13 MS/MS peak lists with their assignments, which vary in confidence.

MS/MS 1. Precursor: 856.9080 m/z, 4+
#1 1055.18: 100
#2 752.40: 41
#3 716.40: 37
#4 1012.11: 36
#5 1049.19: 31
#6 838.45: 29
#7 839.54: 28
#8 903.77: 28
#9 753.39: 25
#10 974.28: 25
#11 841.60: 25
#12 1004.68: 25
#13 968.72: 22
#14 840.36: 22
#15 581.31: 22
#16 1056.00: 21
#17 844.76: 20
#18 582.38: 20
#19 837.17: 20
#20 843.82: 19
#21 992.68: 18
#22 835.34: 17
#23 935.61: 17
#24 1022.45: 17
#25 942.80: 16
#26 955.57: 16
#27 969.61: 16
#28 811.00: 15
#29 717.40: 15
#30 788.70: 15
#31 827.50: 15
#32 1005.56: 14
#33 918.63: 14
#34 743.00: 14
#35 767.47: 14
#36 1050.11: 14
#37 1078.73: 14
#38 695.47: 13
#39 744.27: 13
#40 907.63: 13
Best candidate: TC[Carbamidomethyl]EIELEAHGEFATTSALHSYFNVGDIANVK isolated at M+1
ID confidence: 85%
Chemical formula: C150H227N39O51S
Order taken from the database: T1-C2, I4-F12, A13-T14, T15-V24, G25-K31
Ions assigned:
| m/z | ion |
|---|---|
| 716.40 | y7 |
| 717.40 | y7 13C |
| 918.63 | y17^2+ |
| 1004.68 | y19^2+ |
| 1012.11 | y28^3+ |
| 1049.19 | b19^2+ or y29-H2O^3+ |
| 1055.18 | y29^3+ |

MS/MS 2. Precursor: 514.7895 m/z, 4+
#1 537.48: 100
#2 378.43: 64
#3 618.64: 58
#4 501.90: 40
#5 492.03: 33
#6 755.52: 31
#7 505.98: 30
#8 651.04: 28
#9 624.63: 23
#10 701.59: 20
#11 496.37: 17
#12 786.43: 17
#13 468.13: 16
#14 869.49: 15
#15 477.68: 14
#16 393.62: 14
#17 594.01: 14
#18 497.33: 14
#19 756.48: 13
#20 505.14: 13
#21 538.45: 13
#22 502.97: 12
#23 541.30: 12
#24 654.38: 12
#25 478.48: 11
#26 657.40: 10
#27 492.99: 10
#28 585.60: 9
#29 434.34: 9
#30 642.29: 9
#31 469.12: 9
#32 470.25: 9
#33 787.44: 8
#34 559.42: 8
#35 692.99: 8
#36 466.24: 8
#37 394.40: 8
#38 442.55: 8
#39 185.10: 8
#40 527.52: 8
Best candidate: LAVGEALTNIAATEIGDIKR isolated at M+1
ID confidence: 99%
Chemical formula: C89H155N25O30
Order taken from the database: L1-A2, V3-A6, T13-R20
Ions assigned:
| m/z | ion |
|---|---|
| 185.10 | b2 |
| 378.43 | b8^2+ |
| 434.34 | y12^3+ |
| 466.24 | y8^2+ |
| 468.13 | y13^3+ |
| 492.03 | b10^2+ |
| 501.90 | y9^2+ |
| 505.98 | y14^3+ |
| 527.52 | b11^2+ |
| 537.48 | y10^2+ |
| 541.30 | b6 |
| 594.01 | y11^2+ |
| 624.63 | y18^3+ |
| 651.04 | y12^2+ |
| 654.38 | b7 |
| 701.59 | y13^2+ or y6 |
| 755.52 | b8 |
| 756.48 | b8 13C |
| 869.49 | b9 |

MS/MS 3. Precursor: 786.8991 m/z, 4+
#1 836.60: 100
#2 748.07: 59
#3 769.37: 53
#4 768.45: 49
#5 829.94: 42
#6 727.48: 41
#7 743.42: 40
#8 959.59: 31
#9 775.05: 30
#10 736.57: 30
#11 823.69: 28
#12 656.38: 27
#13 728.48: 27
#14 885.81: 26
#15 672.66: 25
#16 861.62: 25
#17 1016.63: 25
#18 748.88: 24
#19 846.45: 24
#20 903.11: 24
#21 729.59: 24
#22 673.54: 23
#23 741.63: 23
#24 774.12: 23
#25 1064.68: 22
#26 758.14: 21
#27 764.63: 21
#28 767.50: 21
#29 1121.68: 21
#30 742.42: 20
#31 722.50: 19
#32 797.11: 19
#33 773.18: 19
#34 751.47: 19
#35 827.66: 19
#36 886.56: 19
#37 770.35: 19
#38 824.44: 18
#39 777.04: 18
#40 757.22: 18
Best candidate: VNESLLSGTPINFVGTATAGTDHVDEAWLK isolated at M+2
ID confidence: 90%
Chemical formula: C139H216N36O47
Order taken from the database: V1-L6, G8-T9, P10-N12, F13-V14, G15-K30
Ions assigned:
| m/z | ion |
|---|---|
| 656.38 | b6 |
| 743.42 | b7 |
| 748.07 | y21^3+ |
| 829.94 | y24^3+ |
| 836.60 | y16^2+ |
| 959.59 | y18^2+ |
| 1121.68 | y21^2+ |

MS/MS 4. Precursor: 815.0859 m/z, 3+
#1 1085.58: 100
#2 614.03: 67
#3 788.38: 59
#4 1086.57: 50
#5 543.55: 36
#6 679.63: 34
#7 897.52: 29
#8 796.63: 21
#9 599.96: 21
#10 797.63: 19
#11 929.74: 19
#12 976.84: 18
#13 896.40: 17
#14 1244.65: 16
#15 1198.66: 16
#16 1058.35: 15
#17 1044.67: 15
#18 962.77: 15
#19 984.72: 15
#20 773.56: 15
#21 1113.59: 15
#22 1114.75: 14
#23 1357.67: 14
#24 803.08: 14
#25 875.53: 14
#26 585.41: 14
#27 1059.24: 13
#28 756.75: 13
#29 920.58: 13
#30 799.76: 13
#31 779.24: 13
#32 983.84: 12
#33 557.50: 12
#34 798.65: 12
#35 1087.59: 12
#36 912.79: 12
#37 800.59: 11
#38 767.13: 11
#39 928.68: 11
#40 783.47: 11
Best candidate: unassigned

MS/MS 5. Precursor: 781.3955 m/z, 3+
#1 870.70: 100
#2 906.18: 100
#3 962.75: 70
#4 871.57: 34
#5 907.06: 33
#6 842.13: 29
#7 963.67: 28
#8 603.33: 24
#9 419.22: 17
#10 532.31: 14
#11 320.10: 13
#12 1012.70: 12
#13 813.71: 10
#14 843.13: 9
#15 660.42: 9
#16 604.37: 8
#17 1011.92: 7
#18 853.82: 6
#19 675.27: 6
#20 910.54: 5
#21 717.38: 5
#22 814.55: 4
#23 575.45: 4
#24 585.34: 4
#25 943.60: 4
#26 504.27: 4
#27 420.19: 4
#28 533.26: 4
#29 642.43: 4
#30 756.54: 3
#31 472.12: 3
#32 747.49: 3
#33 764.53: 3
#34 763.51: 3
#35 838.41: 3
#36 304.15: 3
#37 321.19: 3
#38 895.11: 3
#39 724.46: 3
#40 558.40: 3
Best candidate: DGFVIAGGGGM[Oxidation]VVVEELEHALAR
ID confidence: 40%
Ions assigned:
| m/z | ion |
|---|---|
| 320.10 | b3 |
| 419.22 | b4 |
| 420.19 | b4 13C |
| 504.27 | a5 |
| 532.31 | b5 |
| 533.26 | b5 13C |
| 585.34 | b6-H2O |
| 603.33 | b6 |
| 604.37 | b6 13C |
| 660.42 | b7 |
| 717.38 | b8 |
| 747.49 | y13-H2O^2+ |
| 813.71 | y15^2+ |
| 842.13 | y16^2+ |
| 870.70 | y17^2+ |
| 906.18 | y18^2+ |
| 962.75 | y19^2+ |

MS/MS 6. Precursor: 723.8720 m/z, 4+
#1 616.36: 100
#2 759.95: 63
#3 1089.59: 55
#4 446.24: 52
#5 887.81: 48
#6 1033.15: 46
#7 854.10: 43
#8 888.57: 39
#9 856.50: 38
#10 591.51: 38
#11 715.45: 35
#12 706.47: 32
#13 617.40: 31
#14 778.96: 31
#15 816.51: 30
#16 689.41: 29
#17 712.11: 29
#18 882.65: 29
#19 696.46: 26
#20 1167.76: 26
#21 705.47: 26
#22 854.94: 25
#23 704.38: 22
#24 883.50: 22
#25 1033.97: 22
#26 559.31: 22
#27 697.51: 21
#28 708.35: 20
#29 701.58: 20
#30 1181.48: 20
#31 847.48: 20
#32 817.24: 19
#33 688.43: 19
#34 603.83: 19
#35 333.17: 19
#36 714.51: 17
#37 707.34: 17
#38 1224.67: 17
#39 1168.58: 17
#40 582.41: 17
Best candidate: ALTERN[Deamidated]GFAGYPVVTEDNELVGIITGR
ID confidence: 75%
Ions assigned:
| m/z | ion |
|---|---|
| 333.17 | y3 |
| 446.24 | y4 |
| 559.31 | y5 |
| 591.51 | b11^2+ |
| 616.36 | y6 |
| 617.40 | y6 13C |
| 689.41 | b13^2+ |
| 715.45 | y7 |
| 847.48 | y16-H2O^2+ |
| 854.10 | b16^2+ |
| 856.50 | y16^2+ |
| 1033.15 | b19^2+ |
| 1089.59 | b20^2+ |
| 1167.76 | b22^2+ |
| 1181.48 | b11 |

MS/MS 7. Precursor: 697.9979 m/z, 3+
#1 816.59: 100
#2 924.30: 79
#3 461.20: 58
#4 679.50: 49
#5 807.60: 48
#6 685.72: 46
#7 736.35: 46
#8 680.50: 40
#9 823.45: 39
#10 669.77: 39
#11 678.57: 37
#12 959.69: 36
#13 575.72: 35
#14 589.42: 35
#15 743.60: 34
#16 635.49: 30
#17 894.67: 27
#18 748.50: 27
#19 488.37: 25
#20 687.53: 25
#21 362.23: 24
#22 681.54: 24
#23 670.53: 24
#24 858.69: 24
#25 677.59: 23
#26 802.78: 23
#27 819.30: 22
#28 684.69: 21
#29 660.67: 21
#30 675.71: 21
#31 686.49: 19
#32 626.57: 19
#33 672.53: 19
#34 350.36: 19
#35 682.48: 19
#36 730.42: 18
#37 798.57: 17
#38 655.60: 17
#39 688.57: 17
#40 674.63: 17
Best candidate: [Delta:H(2)C(2)]-DYGVGSDVYSVTSFTELAR
ID confidence: 85%
Order taken from the database: D1-Y2, G5-V8, Y9-T12, E16-A18
Ions assigned:
| m/z | ion |
|---|---|
| 362.23 | b3 |
| 461.20 | b4 |
| 488.37 | y4 |
| 589.42 | y5 |
| 626.57 | b12-H2O^2+ |
| 635.49 | b12^2+ |
| 669.77 | b13-H2O^2+ |
| 736.35 | y6 |
| 802.78 | b15^2+ |
| 816.59 | y15^2+ |
| 819.30 | b8 |
| 823.45 | y7 |
| 858.69 | b16-H2O^2+ |
| 894.67 | y17^2+ |
| 924.30 | y8 or b17^2+ |
| 959.69 | b18^2+ |

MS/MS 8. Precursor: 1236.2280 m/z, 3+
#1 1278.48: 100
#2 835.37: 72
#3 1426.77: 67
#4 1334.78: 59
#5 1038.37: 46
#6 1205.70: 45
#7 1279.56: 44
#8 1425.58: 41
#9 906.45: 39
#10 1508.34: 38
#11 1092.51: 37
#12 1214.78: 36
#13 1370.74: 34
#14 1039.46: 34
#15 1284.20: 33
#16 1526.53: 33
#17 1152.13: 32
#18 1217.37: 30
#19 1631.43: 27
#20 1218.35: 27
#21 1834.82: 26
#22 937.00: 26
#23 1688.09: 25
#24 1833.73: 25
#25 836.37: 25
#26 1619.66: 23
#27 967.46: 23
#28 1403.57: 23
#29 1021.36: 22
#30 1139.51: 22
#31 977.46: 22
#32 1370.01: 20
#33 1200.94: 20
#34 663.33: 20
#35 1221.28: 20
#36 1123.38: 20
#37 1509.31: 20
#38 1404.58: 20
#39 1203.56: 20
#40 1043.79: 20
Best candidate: YDANNIYLATTYSETLNMTTFGEDAAGDAFIANK isolated at M+1
ID confidence: 85%
Chemical formula: C163H241N39O58S
Order taken from the database: Y1-I6, T11-Y12, S13-E14, T15-L16, N17-T19, G22-E23, G27-D28, A29-F30, A32-K34
Ions assigned:
| m/z | ion |
|---|---|
| 663.33 | y6 |
| 835.37 | y8 |
| 836.37 | y8 13C |
| 906.45 | y9 |
| 937.00 | y18^2+ |
| 967.46 | b8 |
| 977.46 | y10 |
| 1021.36 | b9-NH3 |
| 1038.37 | b9 |
| 1039.46 | b9 13C |
| 1043.79 | y20^2+ |
| 1092.51 | y11 |
| 1139.51 | b10 |
| 1152.13 | y22^2+ |
| 1203.56 | y12-H2O |
| 1205.70 | b21-H2O^2+ |
| 1214.78 | b21^2+ |
| 1278.48 | y13 |
| 1279.56 | y13 13C |
| 1284.20 | y24^2+ |
| 1334.78 | y25^2+ |
| 1370.01 | y26^2+ |
| 1403.57 | b12 |
| 1404.58 | b12 13C |
| 1425.58 | y14 |
| 1426.77 | y27^2+ |
| 1508.34 | y28^2+ |
| 1526.53 | y15 |
| 1619.66 | b14 |
| 1631.43 | b30^2+ |
| 1688.09 | b31^2+ |
| 1833.73 | b16 |
| 1834.82 | b16 13C |

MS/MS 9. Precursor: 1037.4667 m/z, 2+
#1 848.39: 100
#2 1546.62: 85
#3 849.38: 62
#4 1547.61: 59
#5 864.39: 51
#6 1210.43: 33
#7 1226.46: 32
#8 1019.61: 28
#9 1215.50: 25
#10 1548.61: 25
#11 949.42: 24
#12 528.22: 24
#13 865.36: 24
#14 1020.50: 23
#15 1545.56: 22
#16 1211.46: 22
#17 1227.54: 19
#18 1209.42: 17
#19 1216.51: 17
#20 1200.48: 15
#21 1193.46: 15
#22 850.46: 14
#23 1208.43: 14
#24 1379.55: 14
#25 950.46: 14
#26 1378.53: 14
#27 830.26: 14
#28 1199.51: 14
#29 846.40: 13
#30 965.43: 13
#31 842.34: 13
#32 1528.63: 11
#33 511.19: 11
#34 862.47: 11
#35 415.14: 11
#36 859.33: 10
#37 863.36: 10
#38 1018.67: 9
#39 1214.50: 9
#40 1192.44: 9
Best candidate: NQGDLPAYSYTP[Oxidation]PYTDGAK
ID confidence: 20%
Next best: NQGDLPAYSYTPP[Oxidation]YTDGAK (confidence 20%)
Ions assigned, assuming the first:
| m/z | ion |
|---|---|
| 415.14 | b4 |
| 511.19 | b5-NH3 |
| 528.22 | b5 |
| 830.26 | y15^2+ |
| 842.34 | b8-NH3 |
| 846.40 | y8-H2O |
| 859.33 | b8 |
| 864.39 | y8 |
| 865.36 | y8 13C |
| 965.43 | y9 |
| 1192.44 | b11-H2O |
| 1193.46 | b11-NH3 |
| 1210.43 | b11 |
| 1211.46 | b11 13C |
| 1215.50 | y11 |
| 1216.51 | y11 13C |
| 1378.53 | y12 |
| 1379.55 | y12 13C |
| 1528.63 | y14-H2O |
| 1546.62 | y14 |
| 1547.61 | y14 13C |

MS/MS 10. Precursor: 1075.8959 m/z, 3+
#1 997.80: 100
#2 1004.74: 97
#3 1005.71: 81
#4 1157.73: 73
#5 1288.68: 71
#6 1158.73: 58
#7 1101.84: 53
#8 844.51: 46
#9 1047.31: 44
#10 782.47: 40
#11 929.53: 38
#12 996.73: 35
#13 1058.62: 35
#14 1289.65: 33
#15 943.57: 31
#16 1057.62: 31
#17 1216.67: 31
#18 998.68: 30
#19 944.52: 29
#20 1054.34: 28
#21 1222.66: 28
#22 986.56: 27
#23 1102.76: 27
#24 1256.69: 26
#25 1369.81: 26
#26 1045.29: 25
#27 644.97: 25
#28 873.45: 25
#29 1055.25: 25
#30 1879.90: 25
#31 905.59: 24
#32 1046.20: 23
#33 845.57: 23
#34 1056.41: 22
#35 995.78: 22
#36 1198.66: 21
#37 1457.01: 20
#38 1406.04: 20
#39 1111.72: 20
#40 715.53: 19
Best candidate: EALTFDDVLLVP[Oxidation]AHSTVLPNTADLSTQLTK
ID confidence: 20%
Next best: EALTFDDVLLVPAH[Oxidation]STVLPNTADLSTQLTK (confidence 20%)
Ions assigned, assuming the first:
| m/z | ion |
|---|---|
| 644.97 | y12^2+ |
| 873.45 | b8-H2O |
| 905.59 | y8 |
| 986.56 | b9-H2O |
| 996.73 | y19-H2O^2+ |
| 1004.74 | b9 |
| 1111.72 | y21^2+ |
| 1198.66 | b11-H2O |
| 1216.67 | b11 |
| 1288.68 | y12 |
| 1289.65 | y12 13C |
| 1406.04 | y26^2+ |
| 1457.01 | y27^2+ |
| 1879.90 | y18-NH3 |

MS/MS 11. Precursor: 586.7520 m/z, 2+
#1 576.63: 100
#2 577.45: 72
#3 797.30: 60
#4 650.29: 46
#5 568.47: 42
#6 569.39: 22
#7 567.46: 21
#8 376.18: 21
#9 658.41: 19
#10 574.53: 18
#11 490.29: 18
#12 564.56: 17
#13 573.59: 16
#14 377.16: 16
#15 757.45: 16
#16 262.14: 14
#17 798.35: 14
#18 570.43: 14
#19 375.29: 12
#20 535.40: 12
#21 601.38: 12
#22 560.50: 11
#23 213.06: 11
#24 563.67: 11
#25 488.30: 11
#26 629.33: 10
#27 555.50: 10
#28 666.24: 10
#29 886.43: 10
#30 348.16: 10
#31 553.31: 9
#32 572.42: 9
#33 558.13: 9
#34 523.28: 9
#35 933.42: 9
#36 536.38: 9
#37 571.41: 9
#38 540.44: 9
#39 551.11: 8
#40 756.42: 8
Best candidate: [Delta:H(2)C(2)]-EGYFC[Carbamidomethyl]LDSR
ID confidence: 85%
Order taken from the database: E1-G2, S8-R9
Ions assigned:
| m/z | ion |
|---|---|
| 213.06 | b2 |
| 262.14 | y2 |
| 348.16 | a3 |
| 376.18 | b3 |
| 377.16 | y3 |
| 490.29 | y4 |
| 523.28 | b4 |
| 650.29 | y5 |
| 797.30 | y6 |
| 798.35 | y6 13C |

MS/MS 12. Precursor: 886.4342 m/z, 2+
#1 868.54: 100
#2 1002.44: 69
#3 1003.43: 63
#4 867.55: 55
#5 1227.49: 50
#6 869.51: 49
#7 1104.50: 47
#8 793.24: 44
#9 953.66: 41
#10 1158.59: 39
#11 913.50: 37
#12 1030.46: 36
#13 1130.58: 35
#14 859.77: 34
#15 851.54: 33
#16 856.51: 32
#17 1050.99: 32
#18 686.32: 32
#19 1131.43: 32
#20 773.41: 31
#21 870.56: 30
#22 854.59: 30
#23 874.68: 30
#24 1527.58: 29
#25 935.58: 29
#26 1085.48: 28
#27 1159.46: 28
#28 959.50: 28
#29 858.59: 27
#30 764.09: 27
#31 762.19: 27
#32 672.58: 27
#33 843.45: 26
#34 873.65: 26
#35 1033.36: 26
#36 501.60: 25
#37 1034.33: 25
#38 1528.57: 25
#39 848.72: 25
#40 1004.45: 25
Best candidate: VEVDGIQAWWDLDPK isolated at M+1
ID confidence: 80%
Ions assigned:
| m/z | ion |
|---|---|
| 773.41 | y6 |
| 959.50 | y7 |
| 1030.46 | y8 |
| 1158.59 | y9 |
| 1159.46 | y9 13C |
| 1527.58 | b13 |
| 1528.57 | b13 13C |

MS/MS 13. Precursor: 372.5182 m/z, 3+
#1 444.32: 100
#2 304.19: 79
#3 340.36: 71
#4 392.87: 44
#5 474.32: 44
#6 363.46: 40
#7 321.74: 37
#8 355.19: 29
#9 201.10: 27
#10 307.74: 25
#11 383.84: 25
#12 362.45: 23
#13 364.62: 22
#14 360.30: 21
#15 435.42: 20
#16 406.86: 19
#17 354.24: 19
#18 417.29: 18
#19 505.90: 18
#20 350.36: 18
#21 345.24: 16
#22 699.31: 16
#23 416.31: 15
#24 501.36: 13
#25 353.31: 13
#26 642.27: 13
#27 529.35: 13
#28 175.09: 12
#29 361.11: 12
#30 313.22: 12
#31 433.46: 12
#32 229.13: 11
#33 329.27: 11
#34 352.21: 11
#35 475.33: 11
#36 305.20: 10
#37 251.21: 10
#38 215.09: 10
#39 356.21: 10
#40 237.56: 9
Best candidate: DIHFEGLQ[Deamidated]R
ID confidence: 98%
Chemical formula: C49H74N14O16
Order taken from the database: D1-I2, H3-E5
Ions assigned:
| m/z | ion |
|---|---|
| 175.09 | y1 |
| 201.10 | a2 |
| 229.13 | b2 |
| 237.56 | y4^2+ |
| 304.19 | y2 |
| 321.74 | b5^2+ |
| 350.36 | b6^2+ |
| 406.86 | b7^2+ |
| 417.29 | y3 |
| 444.32 | y7^2+ |
| 474.32 | y4 |
| 475.33 | y4 13C |
| 642.27 | b5 |
| 699.31 | b6 |

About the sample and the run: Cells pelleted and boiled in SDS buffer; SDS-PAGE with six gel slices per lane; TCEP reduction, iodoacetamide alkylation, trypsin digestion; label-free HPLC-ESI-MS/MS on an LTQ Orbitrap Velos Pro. Proteolysis: trypsin. Data acquired on LTQ Orbitrap Velos. Fragment masses are of low resolution, good to about 0.5 m/z.